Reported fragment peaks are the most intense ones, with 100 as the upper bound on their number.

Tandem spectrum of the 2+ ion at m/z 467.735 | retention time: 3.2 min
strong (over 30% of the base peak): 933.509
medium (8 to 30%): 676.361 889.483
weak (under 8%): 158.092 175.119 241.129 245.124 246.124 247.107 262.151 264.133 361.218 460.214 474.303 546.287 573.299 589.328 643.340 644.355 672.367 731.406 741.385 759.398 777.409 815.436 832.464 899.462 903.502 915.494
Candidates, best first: {"QYPPNTSK": "high, 90%"}
Modified residues: none; Chemical formula: C41H63N11O14; Monoisotopic mass: 933.4556 Da; Bonds covered: 2 of 7; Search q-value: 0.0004; Residues whose order the peaks leave open: Q1-Y2, P4-K8
Fragment matches: y5 at 546.287, y6 at 643.340, a2 at 264.133

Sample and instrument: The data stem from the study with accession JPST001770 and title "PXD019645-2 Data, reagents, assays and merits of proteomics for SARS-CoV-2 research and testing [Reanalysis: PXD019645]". Digested with trypsin. Recorded on Orbitrap Fusion Lumos.